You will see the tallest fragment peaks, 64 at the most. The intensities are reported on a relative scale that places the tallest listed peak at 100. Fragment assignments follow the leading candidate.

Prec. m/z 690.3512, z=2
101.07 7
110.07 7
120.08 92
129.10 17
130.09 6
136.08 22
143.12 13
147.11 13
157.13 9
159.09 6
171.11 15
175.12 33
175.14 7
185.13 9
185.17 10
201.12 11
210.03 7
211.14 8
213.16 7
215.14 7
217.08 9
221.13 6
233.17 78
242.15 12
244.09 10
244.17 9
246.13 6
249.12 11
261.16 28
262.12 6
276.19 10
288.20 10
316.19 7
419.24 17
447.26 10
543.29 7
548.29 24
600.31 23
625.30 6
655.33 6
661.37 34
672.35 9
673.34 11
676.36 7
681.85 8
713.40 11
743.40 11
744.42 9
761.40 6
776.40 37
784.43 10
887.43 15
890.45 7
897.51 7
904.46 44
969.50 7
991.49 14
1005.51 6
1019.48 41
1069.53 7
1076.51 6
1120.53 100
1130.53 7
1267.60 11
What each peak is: 147.11: y1, 543.29: y6, 600.31: y7, 713.40: y8, 897.51: y10, 129.10: y1-H2O, 130.09: y1-NH3, 681.85: precursor-NH3(2+), 120.08: F immonium, 136.08: Y immonium
Peptide matches:
* GDFYALLGPNGAGK - 90%
Modifications: none | Share of listed intensity explained: 20% | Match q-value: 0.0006 | Protein: ABC transporter, ATP-binding protein (VC_0589, Q9KUD3) | Protein positions: 30-43 | Species: Vibrio cholerae | Measured neutral mass: 1378.688 Da | Residues the ladder does not order: G1-Y4, A5-L6, P9-G13

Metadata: In terms of species, the sample is from Vibrio cholerae O1 biovar El Tor str. N16961. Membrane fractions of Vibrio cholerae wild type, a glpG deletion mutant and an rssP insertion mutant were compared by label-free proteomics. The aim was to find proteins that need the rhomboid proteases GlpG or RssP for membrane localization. Conditions of this sample: strain: N16961; material: membrane fraction; fraction: gel band 10. For digestion, trypsin was used. Spectrometer: Orbitrap Fusion Lumos.